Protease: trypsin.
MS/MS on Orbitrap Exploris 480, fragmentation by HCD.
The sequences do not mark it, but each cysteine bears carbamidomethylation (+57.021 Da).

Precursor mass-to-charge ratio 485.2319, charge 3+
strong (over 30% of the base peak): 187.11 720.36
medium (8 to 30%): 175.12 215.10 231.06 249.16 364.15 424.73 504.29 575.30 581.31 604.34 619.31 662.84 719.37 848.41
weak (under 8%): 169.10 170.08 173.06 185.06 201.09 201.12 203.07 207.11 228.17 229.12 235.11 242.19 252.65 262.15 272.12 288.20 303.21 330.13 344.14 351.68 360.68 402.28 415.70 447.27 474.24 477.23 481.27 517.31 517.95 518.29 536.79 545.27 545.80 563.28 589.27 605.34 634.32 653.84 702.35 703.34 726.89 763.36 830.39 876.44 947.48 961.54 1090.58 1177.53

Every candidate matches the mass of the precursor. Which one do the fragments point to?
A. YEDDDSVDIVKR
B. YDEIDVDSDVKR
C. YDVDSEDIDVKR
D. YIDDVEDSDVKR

D, which is YIDDVEDSDVKR. b and y ions matched: 3 for A, 6 for B, 4 for C and 11 for D.

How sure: confident
Fragment assignments: 175.12 y1; 303.21 y2; 402.28 y3; 517.31 y4; 604.34 y5; 719.37 y6; 848.41 y7; 947.48 y8; 474.24 y8^2+; 1177.53 y10; 589.27 y10^2+; 415.70 y7-H2O^2+; 249.16 a2; 330.13 int(DDV); 344.14 int(IDD)